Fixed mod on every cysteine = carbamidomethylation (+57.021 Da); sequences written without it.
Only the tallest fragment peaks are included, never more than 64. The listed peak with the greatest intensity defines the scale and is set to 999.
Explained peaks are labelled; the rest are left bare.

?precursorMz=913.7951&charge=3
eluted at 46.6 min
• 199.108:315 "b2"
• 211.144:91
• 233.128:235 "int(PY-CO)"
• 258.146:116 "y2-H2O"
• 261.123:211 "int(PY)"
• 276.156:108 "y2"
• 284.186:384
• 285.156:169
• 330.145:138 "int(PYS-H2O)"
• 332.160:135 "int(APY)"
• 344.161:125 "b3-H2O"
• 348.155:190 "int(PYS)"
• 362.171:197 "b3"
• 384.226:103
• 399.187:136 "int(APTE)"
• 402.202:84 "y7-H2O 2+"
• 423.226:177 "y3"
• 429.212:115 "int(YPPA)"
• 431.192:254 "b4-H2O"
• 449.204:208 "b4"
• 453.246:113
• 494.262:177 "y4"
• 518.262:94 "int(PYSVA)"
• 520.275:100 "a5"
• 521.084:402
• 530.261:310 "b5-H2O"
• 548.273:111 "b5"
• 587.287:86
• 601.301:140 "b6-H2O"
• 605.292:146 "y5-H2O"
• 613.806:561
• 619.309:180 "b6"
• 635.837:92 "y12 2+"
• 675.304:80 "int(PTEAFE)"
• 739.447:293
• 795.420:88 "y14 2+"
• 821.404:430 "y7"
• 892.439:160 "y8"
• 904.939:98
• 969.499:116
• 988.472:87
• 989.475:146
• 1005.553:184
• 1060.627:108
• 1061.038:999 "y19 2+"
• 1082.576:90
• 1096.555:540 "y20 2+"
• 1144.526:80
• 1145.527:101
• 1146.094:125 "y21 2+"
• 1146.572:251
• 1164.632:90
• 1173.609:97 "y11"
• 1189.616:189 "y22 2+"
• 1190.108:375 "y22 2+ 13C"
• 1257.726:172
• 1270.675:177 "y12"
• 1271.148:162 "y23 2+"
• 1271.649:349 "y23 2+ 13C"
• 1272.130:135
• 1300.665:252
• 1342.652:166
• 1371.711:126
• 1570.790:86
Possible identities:
1. TPYSVAPYGVDRYPPALAPTEAFEK: 99%
Theoretical neutral mass: 2738.3592 Da; Mass error: +1.6 ppm; Matched intensity: 64%; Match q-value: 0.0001; From protein: Hydrolase, CocE/NonD family (MXAN_3810, Q1D5T1); Protein positions: 85-109; Measured neutral mass: 2738.363 Da; Order not shown by the fragments: T1-P2, P7-D11, R12-Y13, P15-L17, P19-E21, E24-K25

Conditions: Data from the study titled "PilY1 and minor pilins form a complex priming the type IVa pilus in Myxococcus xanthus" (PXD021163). Sample organism: Myxococcus xanthus DK 1622. Conditions of this sample: strain: DK1622 derivative. The proteins had been digested by trypsin. The instrument used was Q Exactive.